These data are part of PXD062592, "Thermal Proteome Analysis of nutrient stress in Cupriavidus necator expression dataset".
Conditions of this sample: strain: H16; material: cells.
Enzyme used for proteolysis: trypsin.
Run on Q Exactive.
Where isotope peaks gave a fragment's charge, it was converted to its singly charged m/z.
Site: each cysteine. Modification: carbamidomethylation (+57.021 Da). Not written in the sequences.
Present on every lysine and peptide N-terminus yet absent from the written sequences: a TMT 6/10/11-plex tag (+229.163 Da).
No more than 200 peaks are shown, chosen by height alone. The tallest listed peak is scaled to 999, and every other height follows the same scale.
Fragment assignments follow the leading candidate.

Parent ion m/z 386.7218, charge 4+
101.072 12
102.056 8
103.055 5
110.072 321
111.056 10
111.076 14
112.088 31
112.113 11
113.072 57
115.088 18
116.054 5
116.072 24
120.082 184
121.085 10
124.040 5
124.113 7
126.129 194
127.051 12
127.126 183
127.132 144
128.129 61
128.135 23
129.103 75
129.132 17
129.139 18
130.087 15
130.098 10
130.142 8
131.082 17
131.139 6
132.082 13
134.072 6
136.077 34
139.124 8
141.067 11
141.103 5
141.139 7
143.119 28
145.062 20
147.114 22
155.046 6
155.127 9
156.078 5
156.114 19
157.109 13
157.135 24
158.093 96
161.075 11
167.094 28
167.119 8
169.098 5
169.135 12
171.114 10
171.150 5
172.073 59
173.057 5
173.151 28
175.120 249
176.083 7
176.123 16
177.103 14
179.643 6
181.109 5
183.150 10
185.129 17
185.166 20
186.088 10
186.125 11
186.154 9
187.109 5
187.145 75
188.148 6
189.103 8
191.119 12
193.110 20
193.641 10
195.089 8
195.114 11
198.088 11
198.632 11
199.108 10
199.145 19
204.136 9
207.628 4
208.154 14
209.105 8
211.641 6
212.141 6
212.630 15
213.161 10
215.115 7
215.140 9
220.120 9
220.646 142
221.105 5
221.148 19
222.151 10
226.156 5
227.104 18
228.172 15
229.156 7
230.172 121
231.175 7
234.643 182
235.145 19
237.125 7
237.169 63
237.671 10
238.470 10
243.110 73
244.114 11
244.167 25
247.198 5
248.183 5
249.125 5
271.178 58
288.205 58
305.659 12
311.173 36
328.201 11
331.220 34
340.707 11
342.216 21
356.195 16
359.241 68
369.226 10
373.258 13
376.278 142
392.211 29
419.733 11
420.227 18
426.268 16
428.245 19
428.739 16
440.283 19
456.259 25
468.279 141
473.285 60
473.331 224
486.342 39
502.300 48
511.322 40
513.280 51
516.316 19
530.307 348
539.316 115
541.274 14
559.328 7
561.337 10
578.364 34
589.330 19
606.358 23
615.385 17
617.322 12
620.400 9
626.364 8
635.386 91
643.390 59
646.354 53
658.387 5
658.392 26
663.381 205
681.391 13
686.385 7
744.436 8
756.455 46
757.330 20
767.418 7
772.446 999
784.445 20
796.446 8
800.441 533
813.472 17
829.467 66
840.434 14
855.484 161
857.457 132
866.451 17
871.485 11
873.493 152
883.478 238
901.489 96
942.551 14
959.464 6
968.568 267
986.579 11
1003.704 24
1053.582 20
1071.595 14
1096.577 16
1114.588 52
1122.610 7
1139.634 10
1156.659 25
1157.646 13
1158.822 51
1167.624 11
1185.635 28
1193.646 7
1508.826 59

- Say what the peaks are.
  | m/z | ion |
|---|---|
| 175.120 | y1 +R |
| 288.205 | y2 +L |
| 359.241 | y3 +A |
| 473.285 | y4 +N |
| 530.307 | y5 +G |
| 643.390 | y6 +L |
| 744.436 | y7 +T |
| 193.641 | b1++ +R |
| 606.358 | b3 +GY |
| 663.381 | b4 +G |
| 800.441 | b5 +H |
| 901.489 | b6 +T |
| 1071.595 | b8 +LG |
| 1185.635 | b9 +N |
| 157.109 | y1-H2O |
| 158.093 | y1-NH3 |
| 271.178 | y2-NH3 |
| 342.216 | y3-NH3 |
| 456.259 | y4-NH3 |
| 513.280 | y5-NH3 |
| 626.364 | y6-NH3 |
| 426.268 | b2-NH3 |
| 589.330 | b3-NH3 |
| 646.354 | b4-NH3 |
| 392.211 | b5-NH3++ |
| 883.478 | b6-H2O |
| 1053.582 | b8-H2O |
| 1167.624 | b9-H2O |
| 578.364 | a3 |
| 635.386 | a4 |
| 772.446 | a5 |
| 873.493 | a6 |
| 1157.646 | a9 |
| 243.110 | int(GNA) |
| 356.195 | int(LGNA) |
| 110.072 | imm. H |
| 112.088 | imm. R-NH3 |
| 136.077 | imm. Y |
| 230.172 | whole tag |
| 126.129 | reporter ion |
| 127.126 | reporter ion |
| 127.132 | reporter ion |
| 128.129 | reporter ion |
| 128.135 | reporter ion |
| 129.132 | reporter ion |
| 129.139 | reporter ion |
| 130.142 | reporter ion |
| 131.139 | reporter ion |
| 111.076 | imm. H isotope |
| 176.123 | y1 isotope |
| 231.175 | whole tag isotope |
| 244.114 | int(GNA) isotope |

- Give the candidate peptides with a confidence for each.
  - RGYGHTLGNALR	0.99